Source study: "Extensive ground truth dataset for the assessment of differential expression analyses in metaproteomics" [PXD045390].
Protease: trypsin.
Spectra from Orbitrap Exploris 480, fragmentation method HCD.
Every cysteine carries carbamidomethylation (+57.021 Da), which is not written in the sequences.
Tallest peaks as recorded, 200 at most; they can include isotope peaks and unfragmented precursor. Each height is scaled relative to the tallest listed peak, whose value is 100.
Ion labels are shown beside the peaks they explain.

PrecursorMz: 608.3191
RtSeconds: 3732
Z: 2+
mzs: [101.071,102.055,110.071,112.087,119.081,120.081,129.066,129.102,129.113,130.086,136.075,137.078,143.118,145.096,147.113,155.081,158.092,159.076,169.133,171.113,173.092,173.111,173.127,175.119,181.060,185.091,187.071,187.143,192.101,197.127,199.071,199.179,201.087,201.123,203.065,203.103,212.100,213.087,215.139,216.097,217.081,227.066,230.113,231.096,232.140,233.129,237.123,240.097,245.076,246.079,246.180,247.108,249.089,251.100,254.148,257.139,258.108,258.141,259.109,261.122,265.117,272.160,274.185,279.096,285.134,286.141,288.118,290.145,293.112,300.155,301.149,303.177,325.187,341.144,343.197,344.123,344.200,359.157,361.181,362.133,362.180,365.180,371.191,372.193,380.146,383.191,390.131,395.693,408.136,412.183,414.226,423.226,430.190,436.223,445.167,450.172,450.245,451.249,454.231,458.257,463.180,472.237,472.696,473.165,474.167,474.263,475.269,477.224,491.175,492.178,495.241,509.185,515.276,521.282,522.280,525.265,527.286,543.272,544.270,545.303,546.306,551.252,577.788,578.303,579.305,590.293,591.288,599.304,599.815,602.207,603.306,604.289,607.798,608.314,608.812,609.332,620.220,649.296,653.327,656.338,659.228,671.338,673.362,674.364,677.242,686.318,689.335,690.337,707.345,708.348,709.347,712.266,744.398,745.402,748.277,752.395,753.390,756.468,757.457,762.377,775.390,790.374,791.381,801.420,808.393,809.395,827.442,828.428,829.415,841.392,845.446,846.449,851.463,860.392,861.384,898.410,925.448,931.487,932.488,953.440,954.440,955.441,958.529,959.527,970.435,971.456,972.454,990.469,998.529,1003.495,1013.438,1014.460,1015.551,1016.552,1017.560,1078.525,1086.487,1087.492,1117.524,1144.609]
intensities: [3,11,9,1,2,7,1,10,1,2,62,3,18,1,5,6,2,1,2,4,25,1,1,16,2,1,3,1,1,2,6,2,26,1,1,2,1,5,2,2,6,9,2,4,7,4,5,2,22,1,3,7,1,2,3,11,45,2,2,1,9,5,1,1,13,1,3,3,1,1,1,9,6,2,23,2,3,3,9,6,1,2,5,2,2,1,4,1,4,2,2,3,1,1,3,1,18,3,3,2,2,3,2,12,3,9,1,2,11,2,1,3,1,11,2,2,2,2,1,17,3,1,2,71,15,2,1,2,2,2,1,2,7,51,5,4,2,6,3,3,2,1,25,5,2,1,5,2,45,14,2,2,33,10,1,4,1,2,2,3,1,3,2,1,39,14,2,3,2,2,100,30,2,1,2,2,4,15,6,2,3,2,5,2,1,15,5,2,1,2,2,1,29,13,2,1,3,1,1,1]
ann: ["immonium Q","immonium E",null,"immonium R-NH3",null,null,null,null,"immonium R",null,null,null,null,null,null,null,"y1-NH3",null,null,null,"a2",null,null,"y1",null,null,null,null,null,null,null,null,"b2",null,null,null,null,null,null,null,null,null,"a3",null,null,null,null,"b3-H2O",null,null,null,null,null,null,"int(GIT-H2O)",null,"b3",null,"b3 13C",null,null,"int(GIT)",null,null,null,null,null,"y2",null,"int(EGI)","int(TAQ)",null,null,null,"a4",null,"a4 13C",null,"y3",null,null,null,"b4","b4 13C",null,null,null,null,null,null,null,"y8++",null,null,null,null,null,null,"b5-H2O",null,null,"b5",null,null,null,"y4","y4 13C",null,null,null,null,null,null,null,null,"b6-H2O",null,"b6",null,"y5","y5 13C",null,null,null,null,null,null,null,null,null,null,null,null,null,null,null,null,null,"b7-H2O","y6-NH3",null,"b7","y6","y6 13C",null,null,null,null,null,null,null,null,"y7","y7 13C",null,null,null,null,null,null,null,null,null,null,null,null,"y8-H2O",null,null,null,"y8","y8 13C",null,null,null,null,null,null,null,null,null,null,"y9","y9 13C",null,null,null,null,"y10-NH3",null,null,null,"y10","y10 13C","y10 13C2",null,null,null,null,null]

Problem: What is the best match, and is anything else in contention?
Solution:
1. AEGITAQALADR 0.99
Further peaks fit a co-eluting peptide: EDYTEGAFAGR, 2+, precursor 608.27. Ions: y2 232.140, b2 245.076, y3 303.177, y4 450.245, b4 509.185, y5 521.282, y6 578.303, y7 707.345, y8 808.393, y9 971.456, y10 1086.487